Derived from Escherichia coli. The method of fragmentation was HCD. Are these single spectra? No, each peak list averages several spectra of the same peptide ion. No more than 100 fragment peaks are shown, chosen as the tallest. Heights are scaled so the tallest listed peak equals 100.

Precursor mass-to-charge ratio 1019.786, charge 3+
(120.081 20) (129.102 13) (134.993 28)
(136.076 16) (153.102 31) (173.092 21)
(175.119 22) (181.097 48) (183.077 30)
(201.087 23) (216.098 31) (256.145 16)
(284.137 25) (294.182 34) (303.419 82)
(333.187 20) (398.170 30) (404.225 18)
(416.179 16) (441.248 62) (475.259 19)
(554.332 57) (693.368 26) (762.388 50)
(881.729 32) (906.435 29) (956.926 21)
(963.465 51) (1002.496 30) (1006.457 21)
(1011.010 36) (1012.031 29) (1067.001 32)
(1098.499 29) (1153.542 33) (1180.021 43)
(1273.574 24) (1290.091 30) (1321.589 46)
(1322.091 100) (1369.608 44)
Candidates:
* EATNPWYNAVYDHVEQAM(ox)NDFAAATGR 0.85
Monoisotopic mass: 3056.3359 Da
Intensity explained: 38%
Stretches of unproven order: E1-A2, T3-N4, P5-W6, N8-D20, F21-A22, T25-G26
Fragment matches: 175.119 y1, 333.187 y3, 404.225 y4, 475.259 y5, 693.368 y7, 1098.499 y20^2, 1180.021 y21^2, 1321.589 y23^2, 201.087 b2, 416.179 b4, 1369.608 y24-H2O^2, 183.077 b2-H2O, 398.170 b4-H2O, 173.092 a2, 120.081 immonium F, 136.076 immonium Y, 1322.091 y23^2 13C